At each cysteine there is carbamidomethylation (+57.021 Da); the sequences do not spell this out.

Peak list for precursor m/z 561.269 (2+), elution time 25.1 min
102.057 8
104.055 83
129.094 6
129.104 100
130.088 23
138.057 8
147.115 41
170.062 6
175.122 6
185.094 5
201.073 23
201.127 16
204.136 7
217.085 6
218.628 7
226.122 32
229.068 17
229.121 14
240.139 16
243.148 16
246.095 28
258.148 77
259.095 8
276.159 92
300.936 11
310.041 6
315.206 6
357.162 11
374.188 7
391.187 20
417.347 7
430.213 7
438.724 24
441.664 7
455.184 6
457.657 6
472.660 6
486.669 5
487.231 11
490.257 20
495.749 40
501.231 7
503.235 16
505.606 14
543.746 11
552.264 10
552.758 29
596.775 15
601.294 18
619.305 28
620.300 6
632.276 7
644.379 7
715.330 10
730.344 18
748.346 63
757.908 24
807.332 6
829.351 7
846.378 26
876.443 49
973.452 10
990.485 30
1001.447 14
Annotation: {"Imm-E": 102.057, "Imm-M": 104.055, "y1-18": 129.104, "y1-17": 130.088, "y1": 147.115, "internal EV-28": 201.127, "b2-17": 229.068, "internal EV": 229.121, "internal NK": 243.148, "b2": 246.095, "y2-18": 258.148, "internal EE": 259.095, "y2": 276.159, "b3-17": 357.162, "b3": 374.188, "y3": 391.187, "y7-17(2+)": 430.213, "y7(2+)": 438.724, "y8-17(2+)": 487.231, "y4": 490.257, "y8(2+)": 495.749, "b4": 503.235, "precursor-18(2+)": 552.264, "precursor-17(2+)": 552.758, "y5-18": 601.294, "y5": 619.305, "b5": 632.276, "y6": 748.346, "b7-17": 829.351, "b7": 846.378, "y7": 876.443, "y8-17": 973.452, "y8": 990.485}
Candidates, best first:
1. MNKEEVDEK - very strong, 99%
Modifications: none | Elemental formula: C45H76N12O19S | Intensity explained: 75% | Bond coverage: 8 of 8 | Source protein: Catabolite control protein A (ccpA, A0AAW9K3S8) | Position in protein: 310-318 | Observed mass: 1120.523 Da | Specificity: one end was not made by the enzyme | Order not shown by the fragments: none

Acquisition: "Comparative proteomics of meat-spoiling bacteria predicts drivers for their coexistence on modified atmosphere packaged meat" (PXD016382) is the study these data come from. The peptides result from digestion with trypsin. The fragmentation method was HCD, and the measurements were made on Q Exactive HF-X.